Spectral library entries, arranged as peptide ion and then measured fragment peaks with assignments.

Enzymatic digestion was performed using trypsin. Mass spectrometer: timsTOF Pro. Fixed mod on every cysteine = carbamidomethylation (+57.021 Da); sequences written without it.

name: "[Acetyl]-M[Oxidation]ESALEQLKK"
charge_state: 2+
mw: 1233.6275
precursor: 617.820
masses: [255.099, 270.104, 319.092, 324.117, 352.226, 371.189, 388.291, 395.154, 423.186, 458.776, 459.152, 484.276, 498.336, 514.289, 516.349, 526.251, 530.243, 539.302, 579.307, 598.310, 642.348, 645.391, 655.297, 658.301, 686.373, 758.476, 785.441, 811.491, 829.511, 896.432, 916.542, 916.567, 1005.523, 1006.553, 1027.576, 1028.576, 1045.585, 1152.622, 1170.631, 1234.632]
heights: [6.3, 5.2, 12.2, 6.9, 7.6, 11.5, 9.3, 8.8, 6.8, 5.9, 12.9, 5.2, 7.7, 13.9, 22.9, 7.7, 9.4, 23.1, 5.3, 8.0, 6.2, 59.9, 9.4, 6.8, 24.3, 43.7, 17.7, 8.8, 66.2, 7.4, 58.7, 15.5, 14.5, 9.7, 21.8, 28.9, 100.0, 21.7, 53.4, 37.5]
assignment: ["b2-CH4SO", null, "b2", null, null, "internal-LEQ", "y3", null, null, "y8 2+", "b4-H2O", "internal-LEQL", "y4-H2O", "y9-H2O 2+", "y4", "b5-CH4SO", null, null, null, null, null, "y5", null, null, null, "y6", null, null, "y7", "b8-CH4SO", "y8", null, null, null, "y9-H2O", null, "y9", null, null, "p"]
Probability: 0.90
Other candidates: [Acetyl]-M[Oxidation]ESALEQIKK (0.05)

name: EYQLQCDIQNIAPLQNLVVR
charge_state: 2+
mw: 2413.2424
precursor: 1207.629
masses: [274.182, 421.173, 454.233, 487.343, 500.200, 516.243, 535.258, 551.282, 601.392, 647.271, 664.334, 728.436, 866.494, 921.546, 937.366, 938.577, 938.609, 1009.611, 1050.452, 1051.000, 1063.885, 1122.699, 1179.531, 1186.573, 1191.083, 1210.068, 1210.193, 1210.541, 1236.736, 1340.484, 1344.206, 1364.803, 1405.631, 1476.670, 1880.141, 2122.134, 2396.216, 2413.121, 2414.242, 3593.879]
heights: [1.8, 2.3, 1.5, 2.5, 2.5, 2.6, 1.6, 1.8, 1.6, 1.6, 1.6, 3.6, 1.6, 2.7, 2.6, 31.4, 1.6, 15.7, 7.2, 1.7, 1.9, 5.6, 2.4, 1.6, 1.7, 2.8, 1.9, 3.4, 3.8, 2.0, 1.6, 6.8, 9.0, 5.8, 7.2, 6.2, 15.7, 18.5, 100.0, 3.6]
assignment: ["y2", "b3", null, null, null, "b4-H2O", null, null, null, null, null, "y6", null, "y8-NH3", "b7", "y8", null, "y9", "b8", null, null, "y10", null, null, null, null, null, null, "y11", null, null, "y12", "b11", "b12", null, "y18", null, null, "p", null]
Probability: 0.99

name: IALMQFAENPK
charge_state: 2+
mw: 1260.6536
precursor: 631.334
masses: [244.163, 248.134, 298.213, 313.187, 348.154, 358.207, 373.187, 421.138, 446.281, 459.188, 469.239, 478.215, 487.247, 492.266, 495.214, 523.258, 546.272, 558.286, 570.359, 572.215, 572.231, 590.243, 591.288, 662.326, 688.328, 705.355, 721.294, 734.430, 791.370, 815.403, 816.386, 833.408, 844.415, 964.451, 964.504, 965.476, 1077.539, 1077.583, 1148.573, 1432.571]
heights: [5.9, 5.4, 21.5, 7.6, 4.4, 19.5, 4.7, 4.2, 5.0, 5.1, 4.1, 8.0, 14.8, 5.4, 8.2, 5.5, 5.5, 26.8, 5.7, 4.5, 8.7, 6.6, 5.9, 4.1, 7.0, 100.0, 7.3, 5.3, 6.0, 4.3, 47.7, 76.8, 4.6, 73.5, 4.3, 7.9, 27.0, 4.3, 22.2, 6.3]
assignment: ["y2", null, "b3", null, "internal-FAE", "y3", "internal-LMQ", null, null, null, "y4-H2O", null, "y4", null, null, null, null, "y5", null, null, null, null, null, null, "y6-NH3", "y6", null, null, null, "y7-H2O", "y7-NH3", "y7", null, "y8", null, null, "y9", null, "y10", null]
Probability: 0.99